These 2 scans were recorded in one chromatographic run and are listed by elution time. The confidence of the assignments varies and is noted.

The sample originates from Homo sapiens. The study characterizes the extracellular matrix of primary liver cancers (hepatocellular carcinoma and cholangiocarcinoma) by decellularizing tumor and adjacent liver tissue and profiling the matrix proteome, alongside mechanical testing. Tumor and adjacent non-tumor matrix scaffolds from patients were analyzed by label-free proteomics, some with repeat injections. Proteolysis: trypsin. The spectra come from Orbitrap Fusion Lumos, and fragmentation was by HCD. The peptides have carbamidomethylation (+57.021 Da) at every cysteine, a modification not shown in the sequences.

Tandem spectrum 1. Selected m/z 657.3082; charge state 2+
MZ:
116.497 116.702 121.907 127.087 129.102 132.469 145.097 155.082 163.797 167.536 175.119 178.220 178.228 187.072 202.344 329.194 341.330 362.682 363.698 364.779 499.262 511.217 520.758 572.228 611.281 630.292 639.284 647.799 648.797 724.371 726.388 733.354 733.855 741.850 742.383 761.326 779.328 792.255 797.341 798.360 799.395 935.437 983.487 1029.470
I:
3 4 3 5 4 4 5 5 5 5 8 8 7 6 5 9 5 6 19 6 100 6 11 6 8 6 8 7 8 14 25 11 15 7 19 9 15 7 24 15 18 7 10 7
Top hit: GESGPSGPAGP[+15.9949]TGAR
Assignment confidence: tentative
Next best: GESGPSGP[+15.9949]AGPTGAR, speculative
The peaks do not settle the modification site.
What each peak is (top candidate): {"175.119": "y1", "742.383": "y8", "799.395": "y9", "983.487": "y11", "520.758": "y12^2", "187.072": "b2", "572.228": "b7", "797.341": "b10", "499.262": "y5-H2O", "724.371": "y8-H2O", "779.328": "b10-H2O", "648.797": "parent-NH3^2", "127.087": "GP-CO internal", "155.082": "GP internal"}

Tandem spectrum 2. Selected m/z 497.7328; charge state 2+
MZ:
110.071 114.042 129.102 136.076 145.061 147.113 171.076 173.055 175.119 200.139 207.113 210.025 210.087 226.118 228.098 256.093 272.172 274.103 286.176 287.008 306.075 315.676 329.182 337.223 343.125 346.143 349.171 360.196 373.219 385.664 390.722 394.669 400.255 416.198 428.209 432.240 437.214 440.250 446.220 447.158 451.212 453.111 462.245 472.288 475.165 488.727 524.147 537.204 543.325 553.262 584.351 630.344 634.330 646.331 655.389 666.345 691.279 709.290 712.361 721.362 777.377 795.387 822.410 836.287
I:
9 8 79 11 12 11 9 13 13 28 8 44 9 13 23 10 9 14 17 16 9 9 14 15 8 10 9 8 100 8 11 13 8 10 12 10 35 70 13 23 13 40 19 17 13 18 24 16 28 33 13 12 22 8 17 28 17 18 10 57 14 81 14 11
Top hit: DGTSGHPGPIG
Assignment confidence: firm
What each peak is: {"286.176": "y3", "440.250": "y5", "634.330": "y7", "721.362": "y8", "822.410": "y9", "173.055": "b2", "274.103": "b3", "709.290": "b8", "256.093": "b3-H2O", "343.125": "b4-H2O", "537.204": "b6-H2O", "691.279": "b8-H2O", "346.143": "b8-H2O^2", "394.669": "b9-H2O^2", "451.212": "b10-H2O^2", "145.061": "a2", "488.727": "parent-H2O^2", "110.071": "H immonium"}